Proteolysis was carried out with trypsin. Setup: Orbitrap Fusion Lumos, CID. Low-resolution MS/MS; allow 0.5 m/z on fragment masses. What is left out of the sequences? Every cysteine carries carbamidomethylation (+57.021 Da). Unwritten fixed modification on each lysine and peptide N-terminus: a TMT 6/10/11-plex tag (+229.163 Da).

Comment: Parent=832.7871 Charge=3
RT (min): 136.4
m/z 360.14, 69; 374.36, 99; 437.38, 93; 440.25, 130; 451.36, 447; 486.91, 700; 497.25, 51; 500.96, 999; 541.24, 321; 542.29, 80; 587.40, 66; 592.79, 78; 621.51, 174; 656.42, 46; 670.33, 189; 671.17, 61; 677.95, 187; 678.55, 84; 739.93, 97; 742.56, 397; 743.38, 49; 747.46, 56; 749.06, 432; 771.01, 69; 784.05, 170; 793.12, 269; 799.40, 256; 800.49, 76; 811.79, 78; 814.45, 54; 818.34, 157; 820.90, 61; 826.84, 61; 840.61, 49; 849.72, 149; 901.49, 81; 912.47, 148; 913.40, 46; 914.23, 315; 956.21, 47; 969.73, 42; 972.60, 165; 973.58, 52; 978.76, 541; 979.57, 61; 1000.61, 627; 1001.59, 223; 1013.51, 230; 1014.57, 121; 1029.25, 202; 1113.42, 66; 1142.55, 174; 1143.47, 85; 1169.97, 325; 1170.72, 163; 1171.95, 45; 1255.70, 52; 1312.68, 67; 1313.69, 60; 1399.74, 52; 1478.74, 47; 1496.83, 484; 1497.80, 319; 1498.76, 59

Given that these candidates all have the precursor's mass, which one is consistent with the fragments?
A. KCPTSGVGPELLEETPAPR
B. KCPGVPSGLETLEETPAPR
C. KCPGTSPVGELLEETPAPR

Choice B (KCPGVPSGLETLEETPAPR). Count of matched b and y ions: 15 for A, 31 for B and 17 for C.

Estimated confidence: 99%
Assigned peaks: b(2)^2+ (374.36), y(4) (440.25), b(4)^2+ (451.36), b(5)^2+ (500.96), y(5) (541.24), y(5) M+1 (542.29), b(1) (587.40), b(7)^2+ (592.79), b(8)^2+ (621.51), y(6) (670.33), y(6) M+1 (671.17), b(9)^2+ (677.95), y(14)-H2O^2+ (739.93), b(10)^2+ (742.56), b(2) (747.46), y(14)^2+ (749.06), b(11)-H2O^2+ (784.05), b(11)^2+ (793.12), y(7) (799.40), y(7) M+1 (800.49), b(12)-H2O^2+ (840.61), b(12)^2+ (849.72), b(4) (901.49), y(8) (912.47), y(8) M+1 (913.40), b(13)^2+ (914.23), a(5) (972.60), b(14)^2+ (978.76), b(5) (1000.61), b(5) M+1 (1001.59), y(9) (1013.51), y(9) M+1 (1014.57), b(15)^2+ (1029.25), y(10) (1142.55), y(10) M+1 (1143.47), y(11) (1255.70), y(12) (1312.68), y(12) M+1 (1313.69), y(13) (1399.74), y(14)-H2O (1478.74), y(14) (1496.83), y(14) M+1 (1497.80)